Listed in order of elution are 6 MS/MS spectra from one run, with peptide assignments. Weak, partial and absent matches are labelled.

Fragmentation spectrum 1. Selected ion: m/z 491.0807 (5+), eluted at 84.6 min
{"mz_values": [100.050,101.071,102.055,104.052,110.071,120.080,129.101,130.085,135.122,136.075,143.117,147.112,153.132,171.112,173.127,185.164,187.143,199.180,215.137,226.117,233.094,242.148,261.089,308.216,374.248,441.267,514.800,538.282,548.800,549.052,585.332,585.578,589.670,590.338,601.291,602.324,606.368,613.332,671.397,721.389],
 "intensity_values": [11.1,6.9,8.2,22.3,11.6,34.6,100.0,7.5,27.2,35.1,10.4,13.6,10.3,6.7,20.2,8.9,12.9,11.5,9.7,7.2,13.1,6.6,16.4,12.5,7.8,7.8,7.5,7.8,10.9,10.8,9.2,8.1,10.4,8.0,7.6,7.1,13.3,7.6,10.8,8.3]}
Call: LKEDKAPQVDVDKAVAELKARK
Confidence: low
Neutral mass: 2450.367 Da
Ion assignments: 129.101 y1-H2O, 147.112 y1, 606.368 y11-NH3++, 308.216 y5++, 589.670 y16+++, 102.055 E immonium, 374.248 y3, 130.085 y1-NH3, 101.071 Q immonium

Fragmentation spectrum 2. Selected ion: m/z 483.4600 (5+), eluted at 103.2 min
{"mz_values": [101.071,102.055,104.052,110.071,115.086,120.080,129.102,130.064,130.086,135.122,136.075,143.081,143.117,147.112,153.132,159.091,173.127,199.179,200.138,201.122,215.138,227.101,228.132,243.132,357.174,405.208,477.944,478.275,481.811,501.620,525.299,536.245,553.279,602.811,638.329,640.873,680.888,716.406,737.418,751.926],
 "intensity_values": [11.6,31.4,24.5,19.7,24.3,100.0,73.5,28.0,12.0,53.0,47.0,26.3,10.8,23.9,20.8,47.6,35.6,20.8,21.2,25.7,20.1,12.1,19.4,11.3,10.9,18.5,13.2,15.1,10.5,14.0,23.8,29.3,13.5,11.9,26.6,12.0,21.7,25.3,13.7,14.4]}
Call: NLEPEWAAAASEVKEQTKGKVK
Confidence: high
PTMs: none | Calculated monoisotopic mass: 2412.2649 Da | Intensity explained: 38% | Neutral mass: 2412.264 Da
Ion assignments: 129.102 y1-H2O, 159.091 W immonium, 102.055 E immonium, 716.406 y13++, 147.112 y1, 525.299 y15+++, 680.888 y12++, 200.138 a2, 228.132 b2, 478.275 y13+++ isotope, 751.926 y14++, 501.620 y14+++, 477.944 y13+++, 130.086 y1-NH3, 101.071 Q immonium, 357.174 b3

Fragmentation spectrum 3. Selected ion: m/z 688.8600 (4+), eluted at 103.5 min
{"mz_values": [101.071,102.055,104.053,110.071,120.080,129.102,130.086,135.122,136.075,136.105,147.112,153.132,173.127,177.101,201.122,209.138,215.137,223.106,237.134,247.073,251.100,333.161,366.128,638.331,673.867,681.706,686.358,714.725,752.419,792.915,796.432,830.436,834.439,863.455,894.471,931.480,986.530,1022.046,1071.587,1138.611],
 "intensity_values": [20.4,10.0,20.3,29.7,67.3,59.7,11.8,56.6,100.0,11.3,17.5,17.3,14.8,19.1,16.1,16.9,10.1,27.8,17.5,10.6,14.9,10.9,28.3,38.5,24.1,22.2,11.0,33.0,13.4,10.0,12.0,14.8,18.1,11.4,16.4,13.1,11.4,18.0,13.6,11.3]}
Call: YSDMIVAAIQAEKNRAGSSRQSIQK with an M+1 precursor
Confidence: high
PTMs: none | Calculated monoisotopic mass: 2750.4134 Da | Intensity explained: 58% | Neutral mass: 2751.411 Da (M+1 peak)
Ion assignments: 136.075 Y immonium, 129.102 y1-H2O, 714.725 y20+++, 366.128 b3, 223.106 a2, 681.706 y19+++, 101.071 Q immonium, 104.053 M immonium, 834.439 y23+++, 1022.046 y19++, 147.112 y1, 894.471 y16++, 201.122 SI internal, 251.100 b2, 173.127 SI-CO internal, 830.436 y15++, 1071.587 y20++, 752.419 y21+++, 130.086 y1-NH3, 863.455 y24+++, 986.530 y18++, 247.073 DM internal, 102.055 E immonium

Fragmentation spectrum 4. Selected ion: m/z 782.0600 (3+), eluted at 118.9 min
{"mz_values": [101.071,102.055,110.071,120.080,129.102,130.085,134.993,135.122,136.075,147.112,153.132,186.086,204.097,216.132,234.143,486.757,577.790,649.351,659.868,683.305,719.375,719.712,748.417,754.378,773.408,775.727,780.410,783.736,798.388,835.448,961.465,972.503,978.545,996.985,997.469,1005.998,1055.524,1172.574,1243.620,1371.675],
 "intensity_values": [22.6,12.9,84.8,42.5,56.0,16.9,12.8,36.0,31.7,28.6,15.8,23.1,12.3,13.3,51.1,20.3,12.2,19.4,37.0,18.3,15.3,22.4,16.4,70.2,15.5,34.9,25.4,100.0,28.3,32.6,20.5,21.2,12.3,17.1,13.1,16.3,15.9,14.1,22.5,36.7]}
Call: (carb)-SGQSLTDRITAAQHSVTGSAVSK
Confidence: high
PTMs: carbamylation on the N-terminus | Calculated monoisotopic mass: 2343.1779 Da | Intensity explained: 37% | Neutral mass: 2343.158 Da
Ion assignments: 110.071 H immonium, 129.102 y1-H2O, 234.143 y2, 835.448 y9, 147.112 y1, 101.071 Q immonium, 719.712 y21+++, 972.503 y10, 486.757 y10++, 649.351 y7, 130.085 y1-NH3, 748.417 y8, 216.132 y2-H2O, 577.790 y12-NH3++

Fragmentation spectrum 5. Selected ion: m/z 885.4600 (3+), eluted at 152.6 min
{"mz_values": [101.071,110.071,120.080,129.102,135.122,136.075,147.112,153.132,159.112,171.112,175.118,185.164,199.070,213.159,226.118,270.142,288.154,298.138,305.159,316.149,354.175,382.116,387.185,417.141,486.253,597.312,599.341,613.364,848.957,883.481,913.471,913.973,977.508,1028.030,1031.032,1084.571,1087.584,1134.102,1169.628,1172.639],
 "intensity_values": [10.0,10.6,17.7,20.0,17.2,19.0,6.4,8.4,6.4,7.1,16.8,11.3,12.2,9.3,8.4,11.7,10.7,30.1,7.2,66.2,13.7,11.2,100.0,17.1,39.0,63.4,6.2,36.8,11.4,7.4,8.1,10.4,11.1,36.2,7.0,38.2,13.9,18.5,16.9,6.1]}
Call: (carb)-SSVAVLTQESFAEHRSGLVPQQIK
Confidence: high
PTMs: carbamylation on the N-terminus | Calculated monoisotopic mass: 2653.3824 Da | Intensity explained: 34% | Neutral mass: 2653.358 Da
Ion assignments: 1084.571 y19++, 613.364 y5, 1028.030 y18++, 129.102 y1-H2O, 1134.102 y20++, 120.080 F immonium, 1169.628 y21++, 354.175 PQQ internal, 848.957 y15++, 977.508 y17++, 110.071 H immonium, 913.973 y16++ isotope, 101.071 Q immonium, 913.471 y16++, 147.112 y1

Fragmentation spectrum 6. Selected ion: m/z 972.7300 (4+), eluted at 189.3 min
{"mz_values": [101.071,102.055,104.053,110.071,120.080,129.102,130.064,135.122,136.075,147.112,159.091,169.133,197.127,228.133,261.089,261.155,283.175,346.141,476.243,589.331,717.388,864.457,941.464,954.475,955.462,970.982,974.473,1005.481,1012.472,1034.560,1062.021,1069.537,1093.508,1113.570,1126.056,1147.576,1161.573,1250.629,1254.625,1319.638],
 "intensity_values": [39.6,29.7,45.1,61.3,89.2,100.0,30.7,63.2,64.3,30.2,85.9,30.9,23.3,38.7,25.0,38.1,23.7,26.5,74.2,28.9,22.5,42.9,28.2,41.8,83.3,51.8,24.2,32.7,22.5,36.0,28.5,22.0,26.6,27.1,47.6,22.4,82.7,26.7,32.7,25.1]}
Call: MEPVPREVLGSATRDQDQLQAWESEGLFQISQNK with an M+1 precursor
Confidence: high
PTMs: none | Calculated monoisotopic mass: 3885.8956 Da | Intensity explained: 61% | Neutral mass: 3886.891 Da (M+1 peak)
Ion assignments: 129.102 y1-H2O, 120.080 F immonium, 159.091 W immonium, 1161.573 b21++, 476.243 y4, 1126.056 b20++, 104.053 M immonium, 864.457 y7, 101.071 Q immonium, 261.155 y2, 1034.560 y9, 1254.625 b22++, 1005.481 b18++, 169.133 PV-CO internal, 147.112 y1, 102.055 E immonium, 589.331 y5, 1062.021 b19++, 941.464 b17++, 1250.629 y11, 261.089 b2, 197.127 PV internal, 717.388 y6

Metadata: Taxon: Homo sapiens. Q-Exactive Plus LC-MS/MS proteomics of cell lysate; S1-S4 are fractions or sample sets, with 'Neg' and 'Pos' probably denoting set labels. Proteins were digested with trypsin. Frag. method: HCD.